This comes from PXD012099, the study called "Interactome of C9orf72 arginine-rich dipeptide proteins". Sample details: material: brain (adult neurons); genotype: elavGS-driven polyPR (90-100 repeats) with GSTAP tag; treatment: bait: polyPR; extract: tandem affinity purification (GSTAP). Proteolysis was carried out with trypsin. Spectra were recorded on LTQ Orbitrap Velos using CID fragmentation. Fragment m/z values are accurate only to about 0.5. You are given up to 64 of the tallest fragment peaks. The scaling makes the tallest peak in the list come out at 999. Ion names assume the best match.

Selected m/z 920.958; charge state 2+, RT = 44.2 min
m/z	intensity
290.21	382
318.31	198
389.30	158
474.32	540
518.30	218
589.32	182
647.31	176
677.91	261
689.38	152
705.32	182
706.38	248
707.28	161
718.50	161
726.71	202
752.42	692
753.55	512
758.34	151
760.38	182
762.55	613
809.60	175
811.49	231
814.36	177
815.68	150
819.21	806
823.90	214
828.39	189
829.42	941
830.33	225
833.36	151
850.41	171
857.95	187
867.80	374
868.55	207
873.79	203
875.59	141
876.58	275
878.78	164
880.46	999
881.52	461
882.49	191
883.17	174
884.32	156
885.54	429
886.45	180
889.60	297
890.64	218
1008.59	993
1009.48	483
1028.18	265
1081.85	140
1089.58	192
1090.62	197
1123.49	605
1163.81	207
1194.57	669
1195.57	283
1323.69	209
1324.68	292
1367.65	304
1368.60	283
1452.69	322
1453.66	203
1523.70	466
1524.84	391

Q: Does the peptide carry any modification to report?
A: Yes. On the peptide: carbamidomethylation on the N-terminus.

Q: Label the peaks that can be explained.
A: 474.32: y4, 589.32: y5 +D, 752.42: y6 +Y, 880.46: y7 +K, 1008.59: y8 +K, 1123.49: y9 +D, 1194.57: y10 +A, 1323.69: y11 +E, 1452.69: y12 +E, 1523.70: y13 +A, 762.55: y13^2, 819.21: y14^2 +L, 318.31: b2 +(+57.02)-FL, 389.30: b3 +A, 518.30: b4 +E, 647.31: b5 +E, 833.36: b7 +AD, 1089.58: b9 +KK, 1367.65: b11 +YD, 290.21: a2, 881.52: y7+i, 1009.48: y8+i, 1195.57: y10+i, 1368.60: b11+i, 1453.66: y12+i, 1524.84: y13+i

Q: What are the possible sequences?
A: {"(+57.02)-FLAEEADKKYDEVAR": "85%"}